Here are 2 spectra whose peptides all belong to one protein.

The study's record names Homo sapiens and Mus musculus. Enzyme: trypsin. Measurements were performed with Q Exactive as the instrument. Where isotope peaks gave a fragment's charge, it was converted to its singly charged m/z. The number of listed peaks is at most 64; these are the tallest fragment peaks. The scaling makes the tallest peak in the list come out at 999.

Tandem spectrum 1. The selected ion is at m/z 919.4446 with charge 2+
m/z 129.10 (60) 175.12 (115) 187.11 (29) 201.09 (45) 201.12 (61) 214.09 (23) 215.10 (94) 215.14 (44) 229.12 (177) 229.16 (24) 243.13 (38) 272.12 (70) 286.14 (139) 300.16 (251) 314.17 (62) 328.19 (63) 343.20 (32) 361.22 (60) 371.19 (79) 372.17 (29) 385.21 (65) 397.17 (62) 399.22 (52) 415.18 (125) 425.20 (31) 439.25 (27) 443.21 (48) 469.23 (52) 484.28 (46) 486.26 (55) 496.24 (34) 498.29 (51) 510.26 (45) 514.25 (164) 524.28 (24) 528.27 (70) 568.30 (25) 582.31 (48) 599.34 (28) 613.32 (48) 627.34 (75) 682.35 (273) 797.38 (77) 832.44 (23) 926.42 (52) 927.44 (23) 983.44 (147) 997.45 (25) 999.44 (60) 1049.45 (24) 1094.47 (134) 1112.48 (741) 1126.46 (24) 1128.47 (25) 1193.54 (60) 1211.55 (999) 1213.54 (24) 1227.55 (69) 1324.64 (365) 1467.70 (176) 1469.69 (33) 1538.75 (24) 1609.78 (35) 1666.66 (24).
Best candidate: VEAAE(me)IVEGEDSAYSVR (prob. 0.90)
Interpreted peaks: 1211.55 -> y11, 1112.48 -> y10, 1324.64 -> y12, 682.35 -> y6, 300.16 -> b3, 229.12 -> b2, 1467.70 -> y13, 514.25 -> b5, 983.44 -> y9, 286.14 -> internal AAE(me), 1094.47 -> y10-H2O, 415.18 -> internal EAAE(me), 175.12 -> y1, 215.10 -> internal AE(me), 371.19 -> b4, 797.38 -> y7, 627.34 -> b6, 272.12 -> internal EAA, 328.19 -> internal AE(me)I, 201.12 -> a2, 1193.54 -> y11-H2O, 361.22 -> y3, 486.26 -> a5, 399.22 -> internal AAE(me)I, 926.42 -> y8, 201.09 -> internal EA, 1609.78 -> y15, 496.24 -> b5-H2O, 343.20 -> a4, 187.11 -> internal SV, 599.34 -> a6, 524.28 -> y4

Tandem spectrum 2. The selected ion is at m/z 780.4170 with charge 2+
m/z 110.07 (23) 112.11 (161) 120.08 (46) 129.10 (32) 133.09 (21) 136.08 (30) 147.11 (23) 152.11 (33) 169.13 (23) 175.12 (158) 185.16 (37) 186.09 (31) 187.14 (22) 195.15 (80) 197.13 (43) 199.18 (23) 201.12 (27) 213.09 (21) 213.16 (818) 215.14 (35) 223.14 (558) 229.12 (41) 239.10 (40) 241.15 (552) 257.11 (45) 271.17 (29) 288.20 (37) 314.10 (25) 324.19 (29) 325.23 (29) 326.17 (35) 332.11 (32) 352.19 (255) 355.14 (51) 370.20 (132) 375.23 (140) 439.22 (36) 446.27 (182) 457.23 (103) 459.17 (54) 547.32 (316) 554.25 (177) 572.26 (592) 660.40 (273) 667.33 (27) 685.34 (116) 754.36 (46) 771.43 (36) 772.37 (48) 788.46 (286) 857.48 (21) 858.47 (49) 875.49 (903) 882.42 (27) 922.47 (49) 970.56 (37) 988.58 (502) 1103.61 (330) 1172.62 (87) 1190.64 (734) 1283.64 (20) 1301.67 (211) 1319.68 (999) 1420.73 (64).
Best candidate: (+26)-ITESDLSQLTASIR (prob. 0.85); or something unlisted (prob. 0.15)
Interpreted peaks: 1319.68 -> y12, 875.49 -> y8, 213.16 -> a2, 1190.64 -> y11, 572.26 -> b5, 223.14 -> b2-H2O, 241.15 -> b2, 988.58 -> y9, 1103.61 -> y10, 547.32 -> y5, 788.46 -> y7, 660.40 -> y6, 352.19 -> b3-H2O, 1301.67 -> y12-H2O, 446.27 -> y4, 554.25 -> b5-H2O, 112.11 -> a1, 175.12 -> y1, 375.23 -> y3, 370.20 -> b3, 685.34 -> b6, 457.23 -> b4, 1172.62 -> y11-H2O, 1420.73 -> y13, 858.47 -> y8-NH3, 772.37 -> b7, 754.36 -> b7-H2O, 197.13 -> internal LT-H2O, 229.12 -> internal DL, 288.20 -> y2, 970.56 -> y9-H2O, 771.43 -> y7-NH3, 439.22 -> b4-H2O, 215.14 -> internal LT, 332.11 -> internal ESD, 271.17 -> y2-NH3, 201.12 -> internal LS, 667.33 -> b6-H2O, 882.42 -> b8-H2O, 314.10 -> internal ESD-H2O, 187.14 -> internal LT-CO, 857.48 -> y8-H2O

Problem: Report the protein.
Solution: Filamin-C (FLNC, Q14315, Homo sapiens).